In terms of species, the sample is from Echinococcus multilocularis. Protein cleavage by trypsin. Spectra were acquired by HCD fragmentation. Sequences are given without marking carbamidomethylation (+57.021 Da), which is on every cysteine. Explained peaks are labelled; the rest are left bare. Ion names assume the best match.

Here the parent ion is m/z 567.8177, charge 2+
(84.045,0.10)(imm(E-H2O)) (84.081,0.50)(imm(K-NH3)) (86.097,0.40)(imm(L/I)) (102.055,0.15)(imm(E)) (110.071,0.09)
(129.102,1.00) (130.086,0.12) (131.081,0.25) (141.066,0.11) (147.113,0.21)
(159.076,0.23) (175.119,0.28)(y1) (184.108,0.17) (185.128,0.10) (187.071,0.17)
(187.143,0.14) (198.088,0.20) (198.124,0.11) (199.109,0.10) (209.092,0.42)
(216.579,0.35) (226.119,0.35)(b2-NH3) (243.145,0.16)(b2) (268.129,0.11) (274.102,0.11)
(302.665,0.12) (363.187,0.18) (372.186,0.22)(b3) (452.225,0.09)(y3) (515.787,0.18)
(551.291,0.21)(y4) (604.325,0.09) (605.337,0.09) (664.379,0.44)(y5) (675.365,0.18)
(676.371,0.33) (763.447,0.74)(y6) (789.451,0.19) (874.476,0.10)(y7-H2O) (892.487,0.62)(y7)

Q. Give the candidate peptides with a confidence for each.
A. NKEVLVNYR
Conf.: 99%

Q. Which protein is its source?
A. Enoyl-[acyl-carrier-protein] reductase, mitochondrial (EmuJ_000727100, A0A068Y8Y4), residues 49 to 57.

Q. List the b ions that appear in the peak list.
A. b2 and b3.